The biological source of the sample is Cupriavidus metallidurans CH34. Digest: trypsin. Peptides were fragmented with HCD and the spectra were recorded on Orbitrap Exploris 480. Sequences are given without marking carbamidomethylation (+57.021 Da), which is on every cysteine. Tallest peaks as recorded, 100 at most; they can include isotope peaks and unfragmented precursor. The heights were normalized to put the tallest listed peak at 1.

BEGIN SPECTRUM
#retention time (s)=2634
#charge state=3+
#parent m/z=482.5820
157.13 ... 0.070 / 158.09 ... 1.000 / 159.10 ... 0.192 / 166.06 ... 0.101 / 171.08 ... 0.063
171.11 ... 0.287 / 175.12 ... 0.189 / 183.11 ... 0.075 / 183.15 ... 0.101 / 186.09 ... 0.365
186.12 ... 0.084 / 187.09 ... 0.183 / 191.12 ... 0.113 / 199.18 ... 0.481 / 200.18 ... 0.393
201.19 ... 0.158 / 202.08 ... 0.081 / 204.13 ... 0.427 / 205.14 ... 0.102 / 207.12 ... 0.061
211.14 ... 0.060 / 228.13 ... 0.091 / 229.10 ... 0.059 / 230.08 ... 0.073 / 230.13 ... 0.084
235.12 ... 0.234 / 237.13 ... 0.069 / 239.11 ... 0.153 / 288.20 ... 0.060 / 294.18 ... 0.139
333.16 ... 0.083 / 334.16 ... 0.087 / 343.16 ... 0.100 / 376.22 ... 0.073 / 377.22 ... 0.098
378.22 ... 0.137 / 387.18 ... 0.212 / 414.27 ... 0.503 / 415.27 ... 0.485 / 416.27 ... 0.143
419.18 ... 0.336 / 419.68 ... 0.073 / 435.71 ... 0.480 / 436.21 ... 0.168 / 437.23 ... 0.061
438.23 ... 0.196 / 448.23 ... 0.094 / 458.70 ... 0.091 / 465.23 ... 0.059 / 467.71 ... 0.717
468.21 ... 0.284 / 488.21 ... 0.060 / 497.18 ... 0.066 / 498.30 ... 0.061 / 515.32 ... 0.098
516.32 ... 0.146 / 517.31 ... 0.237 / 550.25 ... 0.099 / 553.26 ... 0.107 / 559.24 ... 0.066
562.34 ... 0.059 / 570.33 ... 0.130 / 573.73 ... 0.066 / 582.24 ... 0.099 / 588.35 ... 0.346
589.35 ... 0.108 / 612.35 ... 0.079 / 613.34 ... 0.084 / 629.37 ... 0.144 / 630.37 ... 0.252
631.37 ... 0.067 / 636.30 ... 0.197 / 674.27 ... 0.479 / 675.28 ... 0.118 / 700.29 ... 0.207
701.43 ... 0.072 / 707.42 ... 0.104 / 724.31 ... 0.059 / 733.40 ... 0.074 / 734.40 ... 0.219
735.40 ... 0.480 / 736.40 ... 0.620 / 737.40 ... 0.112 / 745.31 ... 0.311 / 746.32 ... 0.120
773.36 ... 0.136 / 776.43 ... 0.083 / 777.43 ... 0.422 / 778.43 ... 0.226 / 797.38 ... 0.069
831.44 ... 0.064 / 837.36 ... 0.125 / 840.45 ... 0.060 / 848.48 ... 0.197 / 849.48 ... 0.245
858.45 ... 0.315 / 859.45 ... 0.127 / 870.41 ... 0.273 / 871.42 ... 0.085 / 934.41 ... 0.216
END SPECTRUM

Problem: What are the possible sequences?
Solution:
#1 SRDEADALATQIR: 99%

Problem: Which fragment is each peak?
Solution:
175.12 → y1 +R
288.20 → y2 +I
517.31 → y4 +TQ
588.35 → y5 +A
701.43 → y6 +L
488.21 → b4
559.24 → b5 +A
674.27 → b6 +D
745.31 → b7 +A
158.09 → y1-NH3
570.33 → y5-H2O
378.22 → y7-NH3++
159.10 → y1-NH3 13C
589.35 → y5 13C
675.28 → b6 13C
746.32 → b7 13C
Probably co-isolated: NAFNTPIGK (2+, m/z 481.26): b2 186.09, y2 204.13, b3 333.16, y4 414.27, y5 515.32, y6 629.37, y7 776.43